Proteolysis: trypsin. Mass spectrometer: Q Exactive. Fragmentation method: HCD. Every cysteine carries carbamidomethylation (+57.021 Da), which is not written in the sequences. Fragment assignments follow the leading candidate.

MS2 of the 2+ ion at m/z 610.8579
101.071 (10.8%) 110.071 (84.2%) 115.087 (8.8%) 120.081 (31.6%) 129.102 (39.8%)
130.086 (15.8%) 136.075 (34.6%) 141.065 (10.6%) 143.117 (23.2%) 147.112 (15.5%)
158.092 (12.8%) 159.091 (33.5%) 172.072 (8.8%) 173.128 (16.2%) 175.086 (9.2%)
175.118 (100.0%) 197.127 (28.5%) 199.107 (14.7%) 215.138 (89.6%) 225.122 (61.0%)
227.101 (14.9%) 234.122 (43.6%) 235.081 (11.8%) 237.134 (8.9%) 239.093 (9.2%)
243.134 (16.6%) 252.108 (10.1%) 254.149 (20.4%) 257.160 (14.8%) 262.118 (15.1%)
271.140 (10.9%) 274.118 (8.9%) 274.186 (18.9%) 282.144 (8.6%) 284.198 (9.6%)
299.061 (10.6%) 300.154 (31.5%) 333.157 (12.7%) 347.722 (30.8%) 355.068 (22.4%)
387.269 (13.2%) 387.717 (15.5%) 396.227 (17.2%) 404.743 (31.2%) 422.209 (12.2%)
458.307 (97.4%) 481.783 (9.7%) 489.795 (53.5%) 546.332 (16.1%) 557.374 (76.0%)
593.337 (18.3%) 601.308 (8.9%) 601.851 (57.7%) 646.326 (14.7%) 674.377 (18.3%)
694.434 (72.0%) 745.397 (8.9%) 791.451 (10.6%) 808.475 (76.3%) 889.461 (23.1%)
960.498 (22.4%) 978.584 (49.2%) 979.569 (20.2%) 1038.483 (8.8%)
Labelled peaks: 110.071 = immonium H | 158.092 = y1-17 | 175.118 = y1 | 215.138 = a2 | 225.122 = b2-18 | 237.134 = internal HV | 243.134 = b2 | 252.108 = internal NH | 257.160 = y2-17 | 274.186 = y2 | 282.144 = b3-18 | 284.198 = internal LGL | 300.154 = b3 | 347.722 = y6^2 | 387.269 = y3 | 396.227 = y7-17^2 | 404.743 = y7^2 | 458.307 = y4 | 489.795 = y9^2 | 546.332 = y10^2 | 557.374 = y5 | 601.851 = parent-18^2 | 646.326 = b6-18 | 694.434 = y6 | 745.397 = b7-18 | 791.451 = y7-17 | 808.475 = y7 | 978.584 = y9
Proposed peptide: ELGLNHVAIVR
Assignment confidence: 0.99
Modifications: none
Precursor error: -2.0 ppm
Precursor neutral mass: 1219.701 Da
Order not fixed by the main ion series: none